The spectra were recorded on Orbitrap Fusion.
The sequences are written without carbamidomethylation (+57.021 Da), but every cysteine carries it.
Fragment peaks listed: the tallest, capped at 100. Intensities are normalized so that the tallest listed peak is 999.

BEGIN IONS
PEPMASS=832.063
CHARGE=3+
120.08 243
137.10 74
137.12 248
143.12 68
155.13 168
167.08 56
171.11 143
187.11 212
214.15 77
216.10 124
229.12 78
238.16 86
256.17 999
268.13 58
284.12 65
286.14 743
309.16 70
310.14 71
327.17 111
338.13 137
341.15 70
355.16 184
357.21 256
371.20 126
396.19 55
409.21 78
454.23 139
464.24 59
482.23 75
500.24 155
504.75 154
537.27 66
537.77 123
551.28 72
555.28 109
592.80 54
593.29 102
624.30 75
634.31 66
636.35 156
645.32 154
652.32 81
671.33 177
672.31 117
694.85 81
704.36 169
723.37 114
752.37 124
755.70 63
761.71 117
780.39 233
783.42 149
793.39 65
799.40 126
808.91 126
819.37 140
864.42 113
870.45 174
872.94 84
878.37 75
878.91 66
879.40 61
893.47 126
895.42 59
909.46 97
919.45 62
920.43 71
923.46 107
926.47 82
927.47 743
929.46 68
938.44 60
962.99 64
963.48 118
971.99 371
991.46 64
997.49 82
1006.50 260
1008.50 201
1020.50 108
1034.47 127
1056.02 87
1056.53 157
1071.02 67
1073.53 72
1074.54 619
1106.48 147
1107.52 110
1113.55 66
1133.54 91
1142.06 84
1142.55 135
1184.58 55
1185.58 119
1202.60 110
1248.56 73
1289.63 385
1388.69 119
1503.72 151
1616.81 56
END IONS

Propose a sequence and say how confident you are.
{"LGDVS(+79.97)PTQIDVSQFGSFK(+8.01)EDTK(+8.01)": 0.99}

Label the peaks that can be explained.
y1-H2O (137.12) | a2 (143.12) | y1 (155.13) | b2 (171.11) | int VS (187.11) | int SQ (216.10) | int ID (229.12) | y2-H2O (238.16) | y2 (256.17) | b3-H2O (268.13) | b3 (286.14) | int PTQ-H2O (309.16) | int PTQ (327.17) | y3 (371.20) | b5-H3PO4 (454.23) | y8 2+ (464.24) | y4-H2O (482.23) | y4 (500.24) | y9 2+ (537.77) | b6-H3PO4 (551.28) | int PTQID (555.28) | y10-H2O 2+ (592.80) | y10-NH3 2+ (593.29) | y5 (636.35) | y11 2+ (645.32) | b7-H3PO4 (652.32) | y12 2+ (694.85) | y13 2+ (752.37) | b8-H3PO4 (780.39) | y6 (783.42) | prec-H3PO4 3+ (799.40) | y14 2+ (808.91) | y15-NH3 2+ (864.42) | y7 (870.45) | y15 2+ (872.94) | b8 (878.37) | b9-H3PO4 (893.47) | y8-H2O (909.46) | y16 2+ (923.46) | y8 (927.47) | y17-H2O 2+ (962.99) | y17-NH3 2+ (963.48) | y17 2+ (971.99) | y18-H3PO4 2+ (1006.50) | b10-H3PO4 (1008.50) | y9-H2O (1056.53) | b20-H3PO4 2+ (1071.02) | y9 (1074.54) | b10 (1106.48) | y20-H3PO4 2+ (1113.55) | y21-H3PO4 2+ (1142.06) | y21-H3PO4 2+ M+1 (1142.55) | y10-NH3 (1185.58) | y10 (1202.60) | y11 (1289.63) | y12 (1388.69) | y13 (1503.72) | y14 (1616.81)

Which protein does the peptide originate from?
Microtubule-associated protein 1B (MAP1B, P46821), residues 1497 to 1518.